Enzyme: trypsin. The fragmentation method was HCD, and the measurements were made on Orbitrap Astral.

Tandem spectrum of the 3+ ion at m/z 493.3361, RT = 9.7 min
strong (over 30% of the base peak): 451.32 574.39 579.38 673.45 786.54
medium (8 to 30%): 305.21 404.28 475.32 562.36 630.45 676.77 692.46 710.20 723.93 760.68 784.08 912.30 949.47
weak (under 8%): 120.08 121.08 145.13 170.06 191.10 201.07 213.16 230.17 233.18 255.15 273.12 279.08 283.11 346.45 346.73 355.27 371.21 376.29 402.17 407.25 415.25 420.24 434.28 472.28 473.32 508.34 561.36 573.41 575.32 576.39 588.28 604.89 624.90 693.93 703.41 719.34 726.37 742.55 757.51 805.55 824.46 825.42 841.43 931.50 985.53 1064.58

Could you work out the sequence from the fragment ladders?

The precursor at m/z 493.3361 with charge 3+ has a neutral mass of 1476.986 Da.

Reading the y ions from the C-terminus, with water plus a proton (19.018) as the start:
y1 451.32: +432.30 = K(+304.21)
y2 579.38: +128.06 = Q
y3 692.46: +113.08 = L/I
Remainder from the last y ion to MH+: 785.53 = a gap, not read here

b series (read from the N-terminus; start 1.007, a proton):
b1 404.28: +403.27 = V with the terminal +304.21
b2 475.32: +71.04 = A
b3 574.39: +99.07 = V
b4 673.45: +99.06 = V
b5 786.54: +113.09 = L/I
Difference between MH+ less water and the last b ion: 673.44 = a gap, not read here

For the matched peptide, [TMTpro]-VAVVLIQK[TMTpro], the calculated mass is 1476.989 Da. Caveat: nothing in these steps tells L from I.

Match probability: 0.99
Interpreted peaks: 213.16 -> int(VL); 305.21 -> whole tag; 346.73 -> y3²⁺; 376.29 -> a1; 404.28 -> b1; 451.32 -> y1; 475.32 -> b2; 561.36 -> y2-H2O; 562.36 -> y2-NH3; 574.39 -> b3; 579.38 -> y2; 673.45 -> b4; 692.46 -> y3; 786.54 -> b5